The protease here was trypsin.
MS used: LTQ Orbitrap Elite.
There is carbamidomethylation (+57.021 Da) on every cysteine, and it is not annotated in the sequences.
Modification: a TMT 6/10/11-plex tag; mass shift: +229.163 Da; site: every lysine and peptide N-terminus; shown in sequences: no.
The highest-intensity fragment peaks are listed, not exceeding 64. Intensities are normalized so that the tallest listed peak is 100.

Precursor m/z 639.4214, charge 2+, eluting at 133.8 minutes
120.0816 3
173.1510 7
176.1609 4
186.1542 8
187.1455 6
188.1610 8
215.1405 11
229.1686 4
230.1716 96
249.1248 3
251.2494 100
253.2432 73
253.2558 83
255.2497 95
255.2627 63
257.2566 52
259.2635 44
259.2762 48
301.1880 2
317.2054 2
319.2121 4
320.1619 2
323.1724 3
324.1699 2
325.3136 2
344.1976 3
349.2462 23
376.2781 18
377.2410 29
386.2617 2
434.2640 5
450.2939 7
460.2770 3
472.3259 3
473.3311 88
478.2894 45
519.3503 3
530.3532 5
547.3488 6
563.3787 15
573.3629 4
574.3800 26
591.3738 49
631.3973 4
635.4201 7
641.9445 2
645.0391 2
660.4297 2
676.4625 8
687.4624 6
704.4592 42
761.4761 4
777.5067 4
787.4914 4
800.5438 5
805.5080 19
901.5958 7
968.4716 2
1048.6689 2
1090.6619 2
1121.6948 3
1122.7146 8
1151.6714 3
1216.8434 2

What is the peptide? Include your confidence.
FTLLTPK
Probability correct: 99%

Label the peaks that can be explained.
120.0816 is imm F; 230.1716 is intact tag; 349.2462 is a1; 376.2781 is y1; 377.2410 is b1; 450.2939 is a2; 460.2770 is b2-H2O; 473.3311 is y2; 478.2894 is b2; 563.3787 is a3; 573.3629 is b3-H2O; 574.3800 is y3; 591.3738 is b3; 676.4625 is a4; 687.4624 is y4; 704.4592 is b4; 777.5067 is a5; 787.4914 is b5-H2O; 800.5438 is y5; 805.5080 is b5; 901.5958 is y6

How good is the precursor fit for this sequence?
The theoretical m/z is 639.4153, which gives an error of +9.5 ppm.

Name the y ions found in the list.
y1, y2, y3, y4, y5 and y6.

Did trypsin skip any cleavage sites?
It has none.

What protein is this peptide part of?
Vitellinogen open beta-sheet domain-containing protein (MGAL_10B011716, A0A8B6HL13), residues 1755 to 1761; number of other genes with the same peptide: 1.